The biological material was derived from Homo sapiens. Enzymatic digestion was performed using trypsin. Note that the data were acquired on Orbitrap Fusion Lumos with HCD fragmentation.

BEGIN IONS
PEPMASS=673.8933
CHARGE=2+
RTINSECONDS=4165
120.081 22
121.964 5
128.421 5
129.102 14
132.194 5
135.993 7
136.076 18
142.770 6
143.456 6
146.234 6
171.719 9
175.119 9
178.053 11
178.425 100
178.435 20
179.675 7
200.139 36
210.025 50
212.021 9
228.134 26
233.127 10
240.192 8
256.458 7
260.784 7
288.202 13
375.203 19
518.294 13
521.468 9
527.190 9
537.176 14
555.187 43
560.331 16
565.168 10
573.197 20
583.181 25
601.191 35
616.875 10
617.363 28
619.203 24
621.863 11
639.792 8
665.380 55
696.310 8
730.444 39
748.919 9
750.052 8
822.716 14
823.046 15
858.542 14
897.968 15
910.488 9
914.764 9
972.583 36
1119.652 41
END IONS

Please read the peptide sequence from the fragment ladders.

The neutral mass calculated from the precursor m/z 673.8933 and charge 2+ is 1345.772 Da.

Start at 19.018 (water plus a proton) and follow the y series from the C-terminus:
y1 175.119: +156.101 = R
y2 288.202: +113.083 = L/I
y4 518.294: +230.092 = possibly E + T, or M + V (order not shown)
y5 617.363: +99.069 = V
y6 730.444: +113.081 = L/I
y7 858.542: +128.098 = K
y8 972.583: +114.041 = N
y9 1119.652: +147.069 = F
Between the last y ion and the whole peptide (MH+): 227.13 = possibly A + R, or L/I + N, or Q + V (order not shown)

b ions, from the N-terminus, starting at a proton (1.007):
b2 228.134: +227.127 = possibly A + R, or L/I + N, or Q + V (order not shown)
b3 375.203: +147.069 = F

The steps fix {227.127}FNKLV{230.092}LR, where a mass stands for residues that they leave open. I and L are not distinguished.

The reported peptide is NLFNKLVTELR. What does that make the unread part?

227.127 = NL (calculated 227.127)
230.092 = TE (calculated 230.090)
The whole peptide comes to 1345.772 Da, against 1345.772 measured.

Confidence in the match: 99%
Explained peaks:
* 665.380 = prec-NH3²⁺
* 1119.652 = y(9)
* 730.444 = y(6)
* 200.139 = a(2)
* 972.583 = y(8)
* 617.363 = y(5)
* 228.134 = b(2)
* 120.081 = imm. F
* 375.203 = b(3)
* 560.331 = y(9)²⁺
* 858.542 = y(7)
* 288.202 = y(2)
* 518.294 = y(4)
* 616.875 = y(10)²⁺
* 175.119 = y(1)